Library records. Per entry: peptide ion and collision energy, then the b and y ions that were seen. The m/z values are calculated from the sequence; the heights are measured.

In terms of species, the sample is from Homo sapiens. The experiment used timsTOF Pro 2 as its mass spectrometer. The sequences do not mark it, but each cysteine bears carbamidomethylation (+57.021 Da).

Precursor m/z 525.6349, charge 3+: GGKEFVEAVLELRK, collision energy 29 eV
374.187:32 <b7++>
379.250:63 <y6++>
414.769:43 <y7++>
416.298:100 <y3>
479.290:55 <y8++>
519.256:40 <b5>
545.341:37 <y4>
618.325:34 <b6>
658.425:49 <y5>
747.367:20 <b7>
757.493:77 <y6>
818.404:15 <b8>
828.530:41 <y7>
917.473:25 <b9>
957.573:29 <y8>

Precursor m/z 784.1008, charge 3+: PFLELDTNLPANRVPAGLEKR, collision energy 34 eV
245.128:27 <b2>
358.213:39 <b3>
487.255:38 <b4>
600.339:26 <b5>
654.381:100 <y12++>
710.923:71 <y13++>
715.366:22 <b6>
741.391:52 <b13++>
767.944:54 <y14++>
770.452:23 <y7>
790.925:56 <b14++>
816.414:44 <b7>
818.468:70 <y15++>
839.452:34 <b15++>
869.520:9 <y8>
874.970:34 <b16++>
875.982:61 <y16++>
930.457:56 <b8>
932.524:87 <y17++>
997.045:72 <y18++>
1043.541:8 <b9>
1053.587:64 <y19++>
1088.592:43 <b20++>
1127.121:50 <y20++>
1211.631:25 <b11>

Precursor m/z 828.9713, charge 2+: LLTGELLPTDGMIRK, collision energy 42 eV
303.214:23 <y2>
514.287:35 <b5>
547.338:34 <y4>
604.360:25 <y5>
627.371:23 <b6>
740.455:31 <b7>
917.487:100 <y8>
1030.571:16 <y9>
1053.583:12 <b10>
1143.655:26 <y10>
1329.719:12 <y12>
1354.729:20 <b13>
1430.767:12 <y13>

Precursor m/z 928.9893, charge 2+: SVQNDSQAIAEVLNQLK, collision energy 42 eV
315.166:18 <b3>
502.298:29 <y4>
544.236:30 <b5>
615.382:100 <y5>
631.268:31 <b6>
714.451:17 <y6>
759.327:32 <b7>
830.364:32 <b8>
843.493:15 <y7>
914.531:33 <y8>
943.448:56 <b9>
1014.485:12 <b10>
1027.615:32 <y9>
1098.652:40 <y10>
1143.528:33 <b11>
1226.710:37 <y11>
1242.596:32 <b12>
1313.742:26 <y12>
1355.680:30 <b13>
1428.769:3 <y13>
1542.812:37 <y14>

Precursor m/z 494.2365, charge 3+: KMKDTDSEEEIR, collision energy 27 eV
288.203:47 <y2>
360.173:55 <b6++>
381.685:53 <y6++>
417.246:60 <y3>
439.199:44 <y7++>
489.722:79 <y8++>
503.265:23 <b4>
532.732:52 <b9++>
546.288:100 <y4>
547.236:54 <y9++>
604.312:31 <b5>
611.283:30 <y10++>
675.331:36 <y5>
676.804:44 <y11++>
719.339:26 <b6>
762.363:43 <y6>
806.371:13 <b7>
1093.464:28 <y9>
1221.559:23 <y10>

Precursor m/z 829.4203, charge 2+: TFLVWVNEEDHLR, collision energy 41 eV
249.123:31 <b2>
288.203:21 <y2>
362.207:100 <b3>
425.262:34 <y3>
461.276:36 <b4>
540.289:14 <y4>
647.355:35 <b5>
669.331:34 <y5>
746.424:11 <b6>
798.374:11 <y6>
912.417:25 <y7>
989.509:21 <b8>
1011.485:27 <y8>
1197.565:39 <y9>
1233.579:12 <b10>
1296.633:44 <y10>
1409.717:29 <y11>
1483.722:29 <b12>

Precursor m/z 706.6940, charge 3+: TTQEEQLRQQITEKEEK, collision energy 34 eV
460.204:49 <b4>
502.767:16 <y8++>
589.246:100 <b5>
644.846:96 <y10++>
678.349:68 <b11++>
701.388:68 <y11++>
728.873:71 <b12++>
763.383:73 <y6>
765.418:86 <y12++>
829.939:36 <y13++>
830.389:36 <b7>
894.460:87 <y14++>
921.963:44 <b15++>
958.490:52 <y15++>
986.485:77 <b16++>
1009.013:90 <y16++>

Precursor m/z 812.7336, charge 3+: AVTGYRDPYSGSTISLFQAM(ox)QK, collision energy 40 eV
492.245:56 <b5>
493.244:30 <y4>
584.275:34 <b11++>
621.302:73 <y5>
627.791:81 <b12++>
648.346:37 <b6>
763.373:53 <b7>
768.371:29 <y6>
778.373:59 <b15++>
837.414:81 <y15++>
860.426:24 <b8>
881.455:55 <y7>
968.487:61 <y8>
1023.489:48 <b9>
1081.571:6 <y9>
1133.544:100 <y20++>
1167.543:65 <b11>
1182.619:29 <y10>
1326.672:28 <y12>
1355.623:42 <b13>

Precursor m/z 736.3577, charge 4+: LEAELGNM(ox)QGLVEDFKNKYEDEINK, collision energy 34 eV
243.134:60 <b2>
314.171:57 <b3>
443.214:68 <b4>
556.298:73 <b5>
618.309:40 <y5>
771.875:49 <y12++>
836.397:30 <y13++>
942.473:100 <y15++>
1152.553:40 <y9>

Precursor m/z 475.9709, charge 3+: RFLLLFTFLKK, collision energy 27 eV
275.208:85 <y2>
318.708:89 <y5++>
388.292:68 <y3>
530.345:100 <b4>
636.408:98 <y5>
643.429:76 <b5>
783.476:42 <y6>
790.497:27 <b6>
891.545:34 <b7>
896.560:61 <y7>
1009.644:69 <y8>

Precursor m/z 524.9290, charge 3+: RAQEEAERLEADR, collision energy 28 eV
290.146:17 <y2>
361.183:32 <y3>
380.209:100 <y6++>
480.249:43 <y8++>
490.226:18 <y4>
544.770:31 <y9++>
603.310:34 <y5>
606.802:58 <b10++>
614.289:49 <b5>
642.321:38 <b11++>
685.326:41 <b6>
699.834:39 <b12++>
708.839:42 <y12++>
814.369:50 <b7>

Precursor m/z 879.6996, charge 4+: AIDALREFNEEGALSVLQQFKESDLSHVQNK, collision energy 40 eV
484.277:28 <b5>
488.283:18 <y4>
515.769:39 <b9++>
580.291:47 <b10++>
640.378:23 <b6>
644.812:46 <b11++>
673.323:100 <b12++>
708.841:35 <b13++>
769.420:40 <b7>
825.458:17 <y7>
844.424:18 <y14++>
900.966:28 <y15++>
916.489:27 <b8>
950.500:31 <y16++>
994.016:33 <y17++>
1030.532:26 <b9>
1050.558:21 <y18++>
1086.076:18 <y19++>
1114.587:16 <y20++>
1116.568:48 <b20++>
1156.559:26 <y10>
1159.574:31 <b10>
1179.108:23 <y21++>
1180.616:32 <b21++>
1243.630:27 <y22++>
1288.617:20 <b11>
1416.675:30 <b13>